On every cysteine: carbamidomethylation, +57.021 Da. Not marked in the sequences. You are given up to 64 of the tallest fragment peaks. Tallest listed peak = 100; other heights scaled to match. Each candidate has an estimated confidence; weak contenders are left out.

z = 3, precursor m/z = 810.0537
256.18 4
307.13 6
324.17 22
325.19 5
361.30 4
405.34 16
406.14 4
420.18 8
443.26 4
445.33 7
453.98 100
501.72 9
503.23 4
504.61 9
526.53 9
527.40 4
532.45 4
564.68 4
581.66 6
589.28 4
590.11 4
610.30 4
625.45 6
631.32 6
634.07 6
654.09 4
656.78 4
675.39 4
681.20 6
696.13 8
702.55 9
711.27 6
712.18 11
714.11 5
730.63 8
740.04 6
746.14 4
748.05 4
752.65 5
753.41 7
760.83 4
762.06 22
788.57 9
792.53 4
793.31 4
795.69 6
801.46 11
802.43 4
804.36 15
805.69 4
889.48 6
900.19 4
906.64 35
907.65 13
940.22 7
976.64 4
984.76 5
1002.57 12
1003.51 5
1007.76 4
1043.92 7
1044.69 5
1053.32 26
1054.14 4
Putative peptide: WHHAVEEICGSDTPPSVTHLR (99%)
Calculated monoisotopic mass: 2427.1390 Da
Error: +0.1 ppm
Bond coverage: 12 of 20
Precursor neutral mass: 2427.139 Da
Ions assigned: 324.17: b2, 405.34: y7++, 443.26: b3-H2O, 453.98: y8++, 501.72: b8++, 504.61: y9++, 526.53: y4, 527.40: y4 isotope, 532.45: b4, 610.30: b10++, 625.45: y5, 631.32: b5, 634.07: y12++, 702.55: b12-H2O++ or y19+++, 714.11: y13++, 762.06: b13++, 801.46: b14-H2O++, 804.36: parent-H2O+++, 889.48: b7, 906.64: y8, 907.65: y8 isotope, 1002.57: b8 or b18++, 1007.76: y9, 1053.32: y19++

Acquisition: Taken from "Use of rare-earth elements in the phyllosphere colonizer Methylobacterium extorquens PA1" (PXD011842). The sample material stems from Methylorubrum extorquens PA1. Conditions of this sample: strain: PA1; material: bacterial cells. The protein sample was treated with trypsin for digestion. Peptides were fragmented with HCD and the spectra were recorded on Orbitrap Fusion. Fragment masses are of low resolution, good to about 0.5 m/z.